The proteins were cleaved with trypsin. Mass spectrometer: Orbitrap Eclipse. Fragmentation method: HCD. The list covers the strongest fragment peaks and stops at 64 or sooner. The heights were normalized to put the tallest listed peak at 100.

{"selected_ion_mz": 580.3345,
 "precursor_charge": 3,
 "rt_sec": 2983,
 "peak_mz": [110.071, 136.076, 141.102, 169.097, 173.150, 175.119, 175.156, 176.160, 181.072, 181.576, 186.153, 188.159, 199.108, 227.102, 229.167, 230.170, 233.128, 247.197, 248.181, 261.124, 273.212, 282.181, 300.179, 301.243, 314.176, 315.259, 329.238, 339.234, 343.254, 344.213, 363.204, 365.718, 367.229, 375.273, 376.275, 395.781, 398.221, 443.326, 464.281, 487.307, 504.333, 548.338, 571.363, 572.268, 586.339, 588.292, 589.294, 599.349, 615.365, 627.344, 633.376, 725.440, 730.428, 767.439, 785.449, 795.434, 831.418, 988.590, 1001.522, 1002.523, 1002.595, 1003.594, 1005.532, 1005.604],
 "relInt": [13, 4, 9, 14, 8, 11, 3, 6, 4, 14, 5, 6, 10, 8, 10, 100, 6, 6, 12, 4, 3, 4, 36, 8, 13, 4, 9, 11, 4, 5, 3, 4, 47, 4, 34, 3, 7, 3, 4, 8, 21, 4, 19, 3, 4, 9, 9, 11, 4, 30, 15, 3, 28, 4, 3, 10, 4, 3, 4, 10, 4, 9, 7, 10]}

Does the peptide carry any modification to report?
Reportable modification: yes; a TMT 6/10/11-plex tag on the N-terminus and a TMT 6/10/11-plex tag on K11.

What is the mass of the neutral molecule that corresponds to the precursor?
1737.982 Da, i.e. (m/z − 1.00728) × 3.

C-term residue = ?
Lysine (K).

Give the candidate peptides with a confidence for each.
[+229.1629]-HPYPALTPEQK[+229.1629]
Match confidence: 99%

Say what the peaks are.
230.170: tag ion, 367.229: b1, 376.275: y1, 627.344: b3, 730.428: y4, 504.333: y2, 633.376: y3, 314.176: b3²⁺, 110.071: immonium H, 339.234: a1, 599.349: a3, 795.434: b5, 487.307: y2-NH3, 398.221: b5²⁺, 464.281: b2, 136.076: immonium Y, 365.718: y4²⁺, 615.365: y3-H2O, 282.181: internal PAL, 767.439: a5

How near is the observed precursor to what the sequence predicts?
A theoretical m/z of 580.3346 puts the error at -0.2 ppm.